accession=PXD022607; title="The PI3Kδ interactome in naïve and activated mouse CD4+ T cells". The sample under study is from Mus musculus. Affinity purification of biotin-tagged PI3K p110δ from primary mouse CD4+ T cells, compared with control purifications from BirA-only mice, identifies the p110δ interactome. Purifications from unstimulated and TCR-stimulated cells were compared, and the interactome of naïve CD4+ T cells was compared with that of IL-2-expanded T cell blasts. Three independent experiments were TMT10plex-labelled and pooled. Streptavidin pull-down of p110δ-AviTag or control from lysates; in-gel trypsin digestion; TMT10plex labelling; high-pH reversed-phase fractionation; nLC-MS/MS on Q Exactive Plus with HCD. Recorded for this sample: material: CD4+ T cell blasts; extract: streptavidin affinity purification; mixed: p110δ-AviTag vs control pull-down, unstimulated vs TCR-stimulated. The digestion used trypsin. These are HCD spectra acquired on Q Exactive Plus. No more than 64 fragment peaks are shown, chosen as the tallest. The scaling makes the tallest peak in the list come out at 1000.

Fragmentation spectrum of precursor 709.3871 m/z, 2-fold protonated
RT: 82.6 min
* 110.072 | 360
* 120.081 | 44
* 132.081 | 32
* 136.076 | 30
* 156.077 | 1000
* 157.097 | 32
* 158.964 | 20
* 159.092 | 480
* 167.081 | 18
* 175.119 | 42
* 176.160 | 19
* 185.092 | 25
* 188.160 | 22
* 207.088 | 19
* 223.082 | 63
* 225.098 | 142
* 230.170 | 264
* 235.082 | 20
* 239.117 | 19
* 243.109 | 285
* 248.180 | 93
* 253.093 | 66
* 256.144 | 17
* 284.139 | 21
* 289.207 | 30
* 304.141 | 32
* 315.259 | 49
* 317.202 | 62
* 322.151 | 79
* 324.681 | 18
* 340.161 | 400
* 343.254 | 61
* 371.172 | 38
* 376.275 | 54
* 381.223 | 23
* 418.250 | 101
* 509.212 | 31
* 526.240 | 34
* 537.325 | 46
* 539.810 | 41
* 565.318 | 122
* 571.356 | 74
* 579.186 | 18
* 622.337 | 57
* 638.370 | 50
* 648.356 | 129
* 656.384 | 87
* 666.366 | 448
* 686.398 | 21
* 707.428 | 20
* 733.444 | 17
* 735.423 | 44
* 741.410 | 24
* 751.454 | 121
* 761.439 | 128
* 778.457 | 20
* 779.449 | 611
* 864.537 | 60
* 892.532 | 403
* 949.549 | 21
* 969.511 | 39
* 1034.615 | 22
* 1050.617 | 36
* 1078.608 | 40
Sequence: (+229.16)-STFTLLWPSH
How sure: 99%
Lower-ranked matches: none
Mods: a TMT 6/10/11-plex tag on the N-terminus | Precursor error: -0.6 ppm | Share of listed intensity explained: 82% | Source protein: Unconventional myosin-Ig (Myo1g, Q5SUA5) | Location: 1015-1024 | Taxon: Mus musculus | Observed mass: 1416.760 Da
Peak labels: 110.072 is immonium H; 120.081 is immonium F; 156.077 is y1; 157.097 is internal PS-CO; 159.092 is immonium W; 167.081 is internal PS-H2O; 185.092 is internal PS; 225.098 is y2-H2O; 230.170 is cleaved tag; 243.109 is y2; 256.144 is internal WP-CO; 284.139 is internal WP; 289.207 is a1; 317.202 is b1; 322.151 is y3-H2O; 340.161 is y3; 371.172 is internal WPS; 418.250 is b2; 526.240 is y4; 537.325 is a3; 565.318 is b3; 638.370 is a4; 648.356 is b4-H2O; 666.366 is b4; 751.454 is a5; 761.439 is b5-H2O; 779.449 is b5; 864.537 is a6; 892.532 is b6; 1050.617 is a7; 1078.608 is b7